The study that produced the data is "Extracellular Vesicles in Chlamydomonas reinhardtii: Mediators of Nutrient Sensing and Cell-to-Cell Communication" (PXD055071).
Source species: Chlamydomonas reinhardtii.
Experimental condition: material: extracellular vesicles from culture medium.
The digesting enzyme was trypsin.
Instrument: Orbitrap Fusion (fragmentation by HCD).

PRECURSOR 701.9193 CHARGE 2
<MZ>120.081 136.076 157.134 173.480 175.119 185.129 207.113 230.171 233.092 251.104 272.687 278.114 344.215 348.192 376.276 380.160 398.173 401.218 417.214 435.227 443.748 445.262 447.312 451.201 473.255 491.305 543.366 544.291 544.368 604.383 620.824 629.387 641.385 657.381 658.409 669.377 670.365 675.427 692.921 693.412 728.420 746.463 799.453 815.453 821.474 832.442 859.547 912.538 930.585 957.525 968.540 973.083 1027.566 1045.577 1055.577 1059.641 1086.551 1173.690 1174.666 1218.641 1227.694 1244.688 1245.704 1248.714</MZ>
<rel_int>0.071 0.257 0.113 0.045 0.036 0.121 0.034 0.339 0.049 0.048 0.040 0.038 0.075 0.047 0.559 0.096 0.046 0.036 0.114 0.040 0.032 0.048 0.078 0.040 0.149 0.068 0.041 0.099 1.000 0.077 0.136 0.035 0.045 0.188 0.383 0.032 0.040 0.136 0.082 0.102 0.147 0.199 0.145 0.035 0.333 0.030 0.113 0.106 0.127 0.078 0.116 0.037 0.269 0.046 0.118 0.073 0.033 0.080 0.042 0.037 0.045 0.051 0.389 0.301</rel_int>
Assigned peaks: 230.171 (cleaved tag), 344.215 (b1), 376.276 (y1), 445.262 (a2), 473.255 (b2), 491.305 (y2), 544.291 (b3), 604.383 (y3), 629.387 (a4), 657.381 (b4), 675.427 (y4), 692.921 (precursor-H2O 2+), 693.412 (precursor-NH3 2+), 728.420 (b5), 746.463 (y5), 799.453 (b6), 859.547 (y6), 912.538 (b7), 930.585 (y7), 1027.566 (b8)
Peptide: [TMT6plex]-NEALAALDK[TMT6plex]
How sure: confident
Other candidates: none
Chemical formula: C56[13C]8H109N13[15N]2O19 | Calculated monoisotopic mass: 1401.8233 Da | Precursor mass error: +0.5 ppm | From protein: Proton pump-interactor 1 (CHLRE_03g194350v5, A0A2K3DYI3) | Position in protein: 280-288 | Protein's organism: Chlamydomonas reinhardtii | Precursor neutral mass: 1401.824 Da